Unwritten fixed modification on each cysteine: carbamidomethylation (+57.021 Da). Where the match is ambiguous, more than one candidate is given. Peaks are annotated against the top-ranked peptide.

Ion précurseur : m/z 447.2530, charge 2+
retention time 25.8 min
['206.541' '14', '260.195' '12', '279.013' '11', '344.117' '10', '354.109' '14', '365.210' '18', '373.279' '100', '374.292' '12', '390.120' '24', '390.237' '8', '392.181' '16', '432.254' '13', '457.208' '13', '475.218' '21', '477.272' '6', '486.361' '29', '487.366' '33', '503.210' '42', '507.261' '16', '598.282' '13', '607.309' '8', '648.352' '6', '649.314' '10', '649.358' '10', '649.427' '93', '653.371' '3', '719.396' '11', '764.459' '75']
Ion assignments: 260.195 (y2 +IK) | 373.279 (y3 +L) | 486.361 (y4 +L) | 649.427 (y5 +Y) | 764.459 (y6 +D) | 390.120 (b3-H2O) | 503.210 (b4-H2O) | 390.237 (YLL internal) | 392.181 (DYL internal)
Match: EDYLLIK
Assignment confidence: 0.99
Precursor mass error: +1.0 ppm | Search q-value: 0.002 | Protein: 60S ribosomal protein L3-like (LOC104211808, A0A1U7UT44) | Location: 323-329 | Observed mass: 892.491 Da

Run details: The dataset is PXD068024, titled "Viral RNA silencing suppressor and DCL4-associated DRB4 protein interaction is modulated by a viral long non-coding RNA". Taxonomy: Nicotiana benthamiana. Agroinfiltrated leaves; biotin 200 µM for 6 h; RIPA lysis, desalting, streptavidin bead enrichment, on-bead trypsin digestion; nanoElute 2 with timsTOF Pro 2, DDA. Anti-Flag immunoprecipitation runs on Q Exactive Plus. Recorded for this sample: material: leaf; treatment: TurboID-EYFP-p14 (bait); extract: streptavidin enrichment of biotinylated proteins; dose: 200 µM biotin; time: 40 h post-infiltration plus 6 h biotin; method: timsTOF Pro 2, DDA. Peptides were generated by digestion with trypsin.